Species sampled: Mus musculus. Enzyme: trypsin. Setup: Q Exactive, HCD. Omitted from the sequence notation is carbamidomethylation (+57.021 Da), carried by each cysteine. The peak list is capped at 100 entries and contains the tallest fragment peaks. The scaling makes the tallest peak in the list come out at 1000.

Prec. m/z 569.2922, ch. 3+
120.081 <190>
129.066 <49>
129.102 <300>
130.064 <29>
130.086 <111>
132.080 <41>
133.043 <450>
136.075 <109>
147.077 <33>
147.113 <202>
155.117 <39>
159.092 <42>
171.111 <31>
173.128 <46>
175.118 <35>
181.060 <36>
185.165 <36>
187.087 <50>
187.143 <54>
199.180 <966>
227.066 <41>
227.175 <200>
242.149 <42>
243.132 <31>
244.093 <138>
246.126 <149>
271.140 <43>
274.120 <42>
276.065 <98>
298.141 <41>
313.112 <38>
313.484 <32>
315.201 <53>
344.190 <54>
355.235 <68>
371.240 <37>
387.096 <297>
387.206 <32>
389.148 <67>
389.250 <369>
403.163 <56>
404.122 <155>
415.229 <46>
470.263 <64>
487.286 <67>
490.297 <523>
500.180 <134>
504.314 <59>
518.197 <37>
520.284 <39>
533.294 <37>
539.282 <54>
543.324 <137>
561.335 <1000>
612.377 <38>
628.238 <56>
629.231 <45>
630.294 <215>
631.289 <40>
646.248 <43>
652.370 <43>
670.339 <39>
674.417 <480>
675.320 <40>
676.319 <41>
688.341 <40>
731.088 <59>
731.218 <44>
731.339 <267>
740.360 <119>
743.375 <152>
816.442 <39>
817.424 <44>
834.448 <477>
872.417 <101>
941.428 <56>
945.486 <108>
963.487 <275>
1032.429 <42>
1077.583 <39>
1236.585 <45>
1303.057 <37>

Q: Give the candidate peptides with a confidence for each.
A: LIQDCLECLATK[GG]K [firm]

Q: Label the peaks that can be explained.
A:
- 561.335: y4
- 199.180: a2
- 490.297: y3
- 674.417: y5
- 834.448: y6
- 133.043: imm(C(cam))
- 389.250: y2
- 129.102: y1-18
- 963.487: y7
- 731.339: y11-18(2+)
- 630.294: b5
- 147.113: y1
- 227.175: b2
- 404.122: internal QDC
- 743.375: b6
- 246.126: internal CL-28
- 244.093: internal QD
- 543.324: y4-18
- 130.086: y1-17
- 945.486: y7-18
- 872.417: b7
- 276.065: internal DC
- 355.235: b3
- 389.148: internal DCL
- 470.263: b4
- 403.163: internal CLE
- 344.190: internal TK[GG]
- 415.229: internal ATK[GG]
- 817.424: y6-17
- 242.149: internal IQ
- 274.120: internal CL
- 676.319: y10(2+)
- 816.442: y6-18
- 371.240: y2-18
- 243.132: internal LE

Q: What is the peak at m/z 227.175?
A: m/z 227.175 is due to b2, that is, the first 2 residues (LI), charge 1+.

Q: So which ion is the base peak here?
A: The peak at m/z 561.335 is the ion y4, which here means the last 4 residues (ATKK), charge 1+.

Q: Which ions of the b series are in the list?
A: b2, b3, b4, b5, b6 and b7.

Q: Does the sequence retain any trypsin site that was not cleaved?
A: Zero.